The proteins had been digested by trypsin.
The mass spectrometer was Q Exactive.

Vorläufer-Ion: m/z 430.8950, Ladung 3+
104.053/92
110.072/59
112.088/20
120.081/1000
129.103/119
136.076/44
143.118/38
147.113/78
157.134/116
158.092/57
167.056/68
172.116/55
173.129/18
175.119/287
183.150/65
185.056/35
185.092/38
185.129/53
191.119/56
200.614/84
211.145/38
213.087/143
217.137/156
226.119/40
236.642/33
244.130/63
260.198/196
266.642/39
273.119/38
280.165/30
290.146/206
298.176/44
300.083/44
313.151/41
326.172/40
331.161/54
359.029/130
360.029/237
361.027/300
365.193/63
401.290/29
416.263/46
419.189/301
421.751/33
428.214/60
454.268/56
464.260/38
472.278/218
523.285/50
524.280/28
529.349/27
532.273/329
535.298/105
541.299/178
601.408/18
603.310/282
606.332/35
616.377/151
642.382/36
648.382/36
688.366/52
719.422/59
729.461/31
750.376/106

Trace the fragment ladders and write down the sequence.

The precursor has m/z 430.8950 and charge 3+, which gives a neutral mass of 1289.663 Da.

In the y series, reading runs from the C-terminus and begins at water plus a proton (19.018):
y1 175.119: +156.101 = R
y2 290.146: +115.027 = D
y3 419.189: +129.043 = E
y4 532.273: +113.084 = L/I
y5 603.310: +71.037 = A
y6 750.376: +147.066 = F
Final y -> MH+: 540.29 = a gap (residues unknown)

The b-ion series, read from the N-terminus, with a start of 1.007 (one proton):
b2 244.130: +243.123 = maybe D + K, or R + S; order not shown
b3 331.161: +87.031 = S
b4 428.214: +97.053 = P
b5 541.299: +113.085 = L/I
b6 688.366: +147.067 = F

The steps fix (243.123 Da)SPLFALEDR, where a mass stands for residues that they leave open. L is written for L/I.

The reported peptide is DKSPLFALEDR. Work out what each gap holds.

DK accounts for the 243.123 gap (calc. 243.122).
Its calculated mass is 1289.662 Da, and the precursor gives 1289.663.

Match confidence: 99%
Fragment ions:
| m/z | ion |
|---|---|
| 120.081 | imm. F |
| 532.273 | y4 |
| 419.189 | y3 |
| 175.119 | y1 |
| 603.310 | y5 |
| 290.146 | y2 |
| 541.299 | b5 |
| 157.134 | AL-CO internal |
| 750.376 | y6 |
| 183.150 | PL-CO internal |
| 244.130 | b2 |
| 428.214 | b4 |
| 158.092 | y1-NH3 |
| 331.161 | b3 |
| 185.129 | AL internal |
| 688.366 | b6 |
| 523.285 | b5-H2O |
| 298.176 | SPL internal |
| 313.151 | b3-H2O |
| 226.119 | b2-H2O |
| 266.642 | y4^2+ |
| 185.092 | SP internal |
| 273.119 | y2-NH3 |
| 211.145 | PL internal |
| 280.165 | SPL-H2O internal |
| 524.280 | y9^2+ |
| 112.088 | imm. R-NH3 |
Probably co-isolated: MLSLGLAR, 2+, precursor 430.76. Ions: y4 416.263, y5 529.349, y6 616.377, y7 729.461